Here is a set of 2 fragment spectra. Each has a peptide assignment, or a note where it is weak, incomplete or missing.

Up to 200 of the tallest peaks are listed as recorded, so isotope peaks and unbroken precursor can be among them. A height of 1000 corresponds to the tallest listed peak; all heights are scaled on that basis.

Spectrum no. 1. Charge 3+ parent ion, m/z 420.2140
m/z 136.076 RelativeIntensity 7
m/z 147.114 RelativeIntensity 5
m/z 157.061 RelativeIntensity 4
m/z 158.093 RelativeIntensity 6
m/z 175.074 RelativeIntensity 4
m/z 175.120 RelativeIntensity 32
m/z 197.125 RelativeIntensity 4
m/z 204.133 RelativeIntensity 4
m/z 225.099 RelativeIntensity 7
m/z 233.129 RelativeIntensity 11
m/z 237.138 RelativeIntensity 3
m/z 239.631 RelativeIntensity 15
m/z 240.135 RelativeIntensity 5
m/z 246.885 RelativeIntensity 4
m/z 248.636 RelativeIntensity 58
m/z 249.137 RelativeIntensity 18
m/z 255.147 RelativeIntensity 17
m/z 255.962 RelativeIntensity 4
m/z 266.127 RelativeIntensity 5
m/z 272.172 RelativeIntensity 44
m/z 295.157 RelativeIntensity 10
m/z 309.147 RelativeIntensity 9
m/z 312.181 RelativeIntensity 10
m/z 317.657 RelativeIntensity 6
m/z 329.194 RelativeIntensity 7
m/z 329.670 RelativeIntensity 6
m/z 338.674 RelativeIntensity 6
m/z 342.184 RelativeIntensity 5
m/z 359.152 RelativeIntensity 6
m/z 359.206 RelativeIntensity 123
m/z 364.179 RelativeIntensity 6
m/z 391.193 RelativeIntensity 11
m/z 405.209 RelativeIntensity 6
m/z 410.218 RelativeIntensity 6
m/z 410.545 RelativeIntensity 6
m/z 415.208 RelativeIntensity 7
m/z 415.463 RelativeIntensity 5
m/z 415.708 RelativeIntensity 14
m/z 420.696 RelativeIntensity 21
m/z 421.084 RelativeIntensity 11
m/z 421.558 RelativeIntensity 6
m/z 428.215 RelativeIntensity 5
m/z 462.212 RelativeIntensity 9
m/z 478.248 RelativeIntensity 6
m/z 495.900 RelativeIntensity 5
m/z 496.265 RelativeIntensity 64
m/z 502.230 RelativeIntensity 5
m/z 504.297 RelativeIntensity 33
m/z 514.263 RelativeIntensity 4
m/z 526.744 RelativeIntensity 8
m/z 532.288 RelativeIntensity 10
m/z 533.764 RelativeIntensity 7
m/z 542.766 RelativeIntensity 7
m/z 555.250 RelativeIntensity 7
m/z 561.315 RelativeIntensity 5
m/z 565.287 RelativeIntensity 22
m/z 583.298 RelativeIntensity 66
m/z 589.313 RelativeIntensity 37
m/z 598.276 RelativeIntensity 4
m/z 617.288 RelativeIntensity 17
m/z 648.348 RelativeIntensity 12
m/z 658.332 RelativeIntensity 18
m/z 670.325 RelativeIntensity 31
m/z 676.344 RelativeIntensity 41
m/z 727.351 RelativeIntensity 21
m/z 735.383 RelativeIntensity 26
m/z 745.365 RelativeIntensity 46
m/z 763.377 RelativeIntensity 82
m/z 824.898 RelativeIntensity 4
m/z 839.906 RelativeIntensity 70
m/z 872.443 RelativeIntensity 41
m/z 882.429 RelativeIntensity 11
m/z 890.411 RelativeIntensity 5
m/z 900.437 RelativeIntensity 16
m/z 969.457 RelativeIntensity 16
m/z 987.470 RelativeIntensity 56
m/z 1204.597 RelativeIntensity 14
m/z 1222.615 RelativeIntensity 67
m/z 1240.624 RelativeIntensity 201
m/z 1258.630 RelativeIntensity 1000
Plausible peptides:
* SR[Dimethyl]PYGSSHSPR | 85%
* another sequence or form | 15%
Mods: dimethylation on R2
Bonds covered: 9 of 10
Precursor neutral mass: 1257.620 Da
Ions assigned: 1258.630 is p, 359.206 is y3, 763.377 is b7, 583.298 is y5, 496.265 is y4, 248.636 is y4++, 987.470 is b9, 745.365 is b7-H2O, 272.172 is b2, 676.344 is b6, 872.443 is a8, 589.313 is b5, 504.297 is a4, 175.120 is y1, 670.325 is y6, 735.383 is a7, 565.287 is y5-H2O, 727.351 is y7, 249.137 is y4++ 13C, 658.332 is b6-H2O, 255.147 is b2-NH3, 969.457 is b9-H2O, 900.437 is b8, 239.631 is y4-H2O++, 648.348 is a6, 882.429 is b8-H2O, 295.157 is b5++, 532.288 is b4, 542.766 is b10++, 533.764 is b10-H2O++, 136.076 is imm Y, 338.674 is b6++, 158.093 is y1-NH3, 364.179 is y7++, 329.670 is b6-H2O++, 240.135 is y4-H2O++ 13C, 561.315 is a5, 890.411 is y8

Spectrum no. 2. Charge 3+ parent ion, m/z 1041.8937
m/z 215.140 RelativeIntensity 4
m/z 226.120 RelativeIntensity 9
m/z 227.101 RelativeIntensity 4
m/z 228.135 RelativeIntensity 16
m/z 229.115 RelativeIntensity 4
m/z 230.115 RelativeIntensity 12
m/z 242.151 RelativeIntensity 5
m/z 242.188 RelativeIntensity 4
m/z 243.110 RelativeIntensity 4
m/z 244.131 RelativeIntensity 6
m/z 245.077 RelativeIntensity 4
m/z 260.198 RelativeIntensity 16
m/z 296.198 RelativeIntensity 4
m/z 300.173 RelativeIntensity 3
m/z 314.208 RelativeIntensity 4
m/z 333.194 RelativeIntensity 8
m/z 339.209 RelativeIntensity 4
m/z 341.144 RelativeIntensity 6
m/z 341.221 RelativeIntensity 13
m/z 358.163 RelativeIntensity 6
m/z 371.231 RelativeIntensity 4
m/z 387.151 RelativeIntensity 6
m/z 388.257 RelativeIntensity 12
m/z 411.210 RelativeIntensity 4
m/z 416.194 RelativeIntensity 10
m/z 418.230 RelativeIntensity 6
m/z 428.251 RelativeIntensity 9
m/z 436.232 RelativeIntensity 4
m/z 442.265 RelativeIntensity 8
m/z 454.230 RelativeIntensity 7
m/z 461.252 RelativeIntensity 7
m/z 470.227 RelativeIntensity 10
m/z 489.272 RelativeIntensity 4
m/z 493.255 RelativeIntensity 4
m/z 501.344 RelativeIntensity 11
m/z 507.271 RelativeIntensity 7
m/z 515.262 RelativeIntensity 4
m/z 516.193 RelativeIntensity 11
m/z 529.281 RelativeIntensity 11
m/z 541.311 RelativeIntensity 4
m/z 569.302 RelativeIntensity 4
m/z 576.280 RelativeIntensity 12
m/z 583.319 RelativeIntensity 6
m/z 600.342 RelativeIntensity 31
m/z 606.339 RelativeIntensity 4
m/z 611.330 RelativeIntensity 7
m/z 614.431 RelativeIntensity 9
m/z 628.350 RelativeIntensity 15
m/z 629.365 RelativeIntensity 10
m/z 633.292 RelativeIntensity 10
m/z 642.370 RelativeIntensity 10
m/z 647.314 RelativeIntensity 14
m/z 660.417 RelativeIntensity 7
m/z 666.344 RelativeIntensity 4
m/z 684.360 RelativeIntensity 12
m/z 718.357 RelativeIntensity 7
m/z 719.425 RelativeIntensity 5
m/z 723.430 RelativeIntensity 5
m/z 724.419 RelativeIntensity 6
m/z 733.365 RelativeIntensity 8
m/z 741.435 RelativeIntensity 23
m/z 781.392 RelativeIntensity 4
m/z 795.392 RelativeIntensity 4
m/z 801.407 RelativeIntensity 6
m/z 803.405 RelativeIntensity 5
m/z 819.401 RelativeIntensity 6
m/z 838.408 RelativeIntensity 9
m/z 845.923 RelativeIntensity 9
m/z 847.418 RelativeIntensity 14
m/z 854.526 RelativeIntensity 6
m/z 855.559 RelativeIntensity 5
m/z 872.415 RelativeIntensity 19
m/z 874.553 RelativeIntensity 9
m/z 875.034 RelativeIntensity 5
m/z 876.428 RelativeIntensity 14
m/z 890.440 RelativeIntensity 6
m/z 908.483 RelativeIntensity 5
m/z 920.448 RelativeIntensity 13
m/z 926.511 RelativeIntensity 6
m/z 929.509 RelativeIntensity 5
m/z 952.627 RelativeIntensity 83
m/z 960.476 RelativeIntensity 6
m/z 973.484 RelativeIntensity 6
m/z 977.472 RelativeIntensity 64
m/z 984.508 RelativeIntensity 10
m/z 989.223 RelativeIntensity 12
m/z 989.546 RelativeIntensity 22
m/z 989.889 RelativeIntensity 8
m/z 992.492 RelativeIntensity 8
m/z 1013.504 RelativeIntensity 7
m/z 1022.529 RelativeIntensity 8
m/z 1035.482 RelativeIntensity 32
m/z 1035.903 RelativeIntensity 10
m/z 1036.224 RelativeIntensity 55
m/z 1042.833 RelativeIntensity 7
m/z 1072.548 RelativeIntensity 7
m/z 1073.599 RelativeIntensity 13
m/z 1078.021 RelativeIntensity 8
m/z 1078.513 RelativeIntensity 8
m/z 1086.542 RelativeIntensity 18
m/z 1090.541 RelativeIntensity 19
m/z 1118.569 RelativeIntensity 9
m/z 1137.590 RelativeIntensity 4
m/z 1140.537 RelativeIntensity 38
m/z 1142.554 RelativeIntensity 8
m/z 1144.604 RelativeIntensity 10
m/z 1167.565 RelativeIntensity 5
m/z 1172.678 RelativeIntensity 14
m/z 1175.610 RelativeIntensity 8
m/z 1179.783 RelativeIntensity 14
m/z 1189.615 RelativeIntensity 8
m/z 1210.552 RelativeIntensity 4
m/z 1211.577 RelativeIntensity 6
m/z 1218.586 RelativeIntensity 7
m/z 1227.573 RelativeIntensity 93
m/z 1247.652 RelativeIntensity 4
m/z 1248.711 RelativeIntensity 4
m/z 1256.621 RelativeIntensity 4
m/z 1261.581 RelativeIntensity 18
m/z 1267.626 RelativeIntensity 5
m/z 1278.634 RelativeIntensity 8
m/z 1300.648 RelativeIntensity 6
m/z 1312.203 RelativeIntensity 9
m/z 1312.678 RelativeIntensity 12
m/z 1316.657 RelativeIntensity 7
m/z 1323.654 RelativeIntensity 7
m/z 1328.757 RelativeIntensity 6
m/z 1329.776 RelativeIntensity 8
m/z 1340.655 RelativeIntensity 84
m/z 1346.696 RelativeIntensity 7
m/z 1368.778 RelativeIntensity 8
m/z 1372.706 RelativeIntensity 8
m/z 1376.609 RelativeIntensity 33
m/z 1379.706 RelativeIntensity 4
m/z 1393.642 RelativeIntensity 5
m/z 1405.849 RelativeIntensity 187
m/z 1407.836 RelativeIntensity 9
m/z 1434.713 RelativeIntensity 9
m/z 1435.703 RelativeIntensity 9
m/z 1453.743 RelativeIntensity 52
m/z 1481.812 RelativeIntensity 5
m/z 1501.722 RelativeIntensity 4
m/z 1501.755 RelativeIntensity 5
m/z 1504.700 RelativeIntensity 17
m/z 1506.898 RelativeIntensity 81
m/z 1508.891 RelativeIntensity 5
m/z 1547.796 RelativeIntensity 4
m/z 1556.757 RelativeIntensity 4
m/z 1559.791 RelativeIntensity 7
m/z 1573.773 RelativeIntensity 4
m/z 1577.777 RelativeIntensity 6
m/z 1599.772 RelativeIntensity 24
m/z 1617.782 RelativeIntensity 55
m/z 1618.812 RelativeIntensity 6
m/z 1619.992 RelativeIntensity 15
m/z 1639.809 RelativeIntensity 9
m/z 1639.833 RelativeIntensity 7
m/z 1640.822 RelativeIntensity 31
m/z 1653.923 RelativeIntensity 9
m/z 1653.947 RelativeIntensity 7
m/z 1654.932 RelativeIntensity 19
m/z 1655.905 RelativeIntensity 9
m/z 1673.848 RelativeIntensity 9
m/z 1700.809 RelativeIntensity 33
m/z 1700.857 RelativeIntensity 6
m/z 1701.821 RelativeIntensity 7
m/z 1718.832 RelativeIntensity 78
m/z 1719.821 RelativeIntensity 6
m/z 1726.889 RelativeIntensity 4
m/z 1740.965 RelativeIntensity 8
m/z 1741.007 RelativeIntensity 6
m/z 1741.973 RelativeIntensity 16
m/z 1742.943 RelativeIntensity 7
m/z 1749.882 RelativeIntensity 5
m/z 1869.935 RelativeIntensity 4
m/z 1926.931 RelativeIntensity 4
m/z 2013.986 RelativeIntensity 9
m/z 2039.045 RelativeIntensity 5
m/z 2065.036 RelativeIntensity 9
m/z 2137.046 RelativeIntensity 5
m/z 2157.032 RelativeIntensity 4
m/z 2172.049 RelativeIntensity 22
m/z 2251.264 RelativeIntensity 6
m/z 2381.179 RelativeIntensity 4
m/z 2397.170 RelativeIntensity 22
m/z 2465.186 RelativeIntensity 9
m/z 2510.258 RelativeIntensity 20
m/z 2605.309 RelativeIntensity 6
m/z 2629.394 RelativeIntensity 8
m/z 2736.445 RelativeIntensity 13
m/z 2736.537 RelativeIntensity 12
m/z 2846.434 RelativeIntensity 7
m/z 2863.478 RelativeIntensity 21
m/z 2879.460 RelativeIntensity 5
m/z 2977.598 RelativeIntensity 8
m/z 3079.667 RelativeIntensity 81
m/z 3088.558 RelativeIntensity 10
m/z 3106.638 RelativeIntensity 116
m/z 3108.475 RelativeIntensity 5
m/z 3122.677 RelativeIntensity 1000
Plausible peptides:
* [Carbamyl]-DLDELSRYPEDKITPENLPQILLQLK | 80%
* another sequence or form | 20%
Precursor neutral mass: 3122.659 Da
Ions assigned: 1405.849 is y12, 952.627 is y8, 1506.898 is y13, 1718.832 is b14, 1617.782 is b13, 1036.224 is p-NH3+++, 1376.609 is b11, 1700.809 is b14-H2O, 1035.482 is b8, 1599.772 is b13-H2O, 2397.170 is b20, 2172.049 is b18, 2510.258 is b21, 872.415 is b7, 1086.542 is b18++, 1261.581 is b10, 1504.700 is b12, 260.198 is y2, 1619.992 is y14, 2736.445 is b23, 388.257 is y3, 684.360 is int PEDKIT, 989.223 is y25+++, 516.193 is b4, 501.344 is y4, 1035.903 is p-H2O+++, 470.227 is int PEDK, 614.431 is y5, 874.553 is y15++, 1078.021 is b18-NH3++, 2977.598 is b25, 1701.821 is b14-H2O 13C, 454.230 is int PENL, 1719.821 is b14 13C, 2605.309 is b22-H2O, 244.131 is a2, 358.163 is int LDE, 387.151 is b3, 371.231 is y3-NH3, 1926.931 is b16-H2O, 242.188 is y2-H2O

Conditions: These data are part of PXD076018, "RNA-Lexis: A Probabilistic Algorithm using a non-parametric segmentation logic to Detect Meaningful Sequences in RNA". Organism of origin: Homo sapiens. RNA pull-down; on-bead reduction (DTT), alkylation (iodoacetamide) in urea, trypsin digestion overnight; Evosep One 30 samples/day (44 min) on 15 cm C18 column; Orbitrap Exploris 480, positive mode, top-20 HCD data-dependent acquisition. The peptides result from digestion with trypsin. Instrument used: Orbitrap Exploris 480. Processing: isotope clusters collapsed and converted to charge 1; other peaks left as measured.